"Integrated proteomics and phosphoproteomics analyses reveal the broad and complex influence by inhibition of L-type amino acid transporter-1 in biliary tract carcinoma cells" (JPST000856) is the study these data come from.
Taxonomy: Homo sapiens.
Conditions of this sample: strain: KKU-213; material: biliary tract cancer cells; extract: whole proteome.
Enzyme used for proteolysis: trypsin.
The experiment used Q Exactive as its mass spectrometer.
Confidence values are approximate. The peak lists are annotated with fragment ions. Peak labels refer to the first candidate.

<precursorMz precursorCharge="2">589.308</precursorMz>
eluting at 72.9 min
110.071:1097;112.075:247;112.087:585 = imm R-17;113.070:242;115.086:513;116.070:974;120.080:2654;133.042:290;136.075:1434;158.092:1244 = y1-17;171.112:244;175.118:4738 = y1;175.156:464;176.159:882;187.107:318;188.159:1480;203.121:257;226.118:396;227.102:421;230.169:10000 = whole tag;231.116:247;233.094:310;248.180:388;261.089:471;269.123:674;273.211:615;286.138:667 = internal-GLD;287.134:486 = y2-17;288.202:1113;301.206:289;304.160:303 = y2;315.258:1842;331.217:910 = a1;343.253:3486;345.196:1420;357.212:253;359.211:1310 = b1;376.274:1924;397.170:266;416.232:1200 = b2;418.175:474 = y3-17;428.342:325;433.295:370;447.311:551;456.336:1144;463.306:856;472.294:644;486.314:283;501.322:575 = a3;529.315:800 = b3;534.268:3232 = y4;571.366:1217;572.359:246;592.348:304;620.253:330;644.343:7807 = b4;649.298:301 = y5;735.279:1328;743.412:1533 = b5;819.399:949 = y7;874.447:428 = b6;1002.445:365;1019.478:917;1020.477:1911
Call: [TMT6plex]-EGLDVMER (prob. 99%)
Mods: a TMT 6/10/11-plex tag on the N-terminus
Calculated monoisotopic mass: 1176.6012 Da
Explained intensity: 51%
From protein: E3 ubiquitin-protein ligase MARCHF5 (MARCHF5, Q9NX47)
Residues: 129-136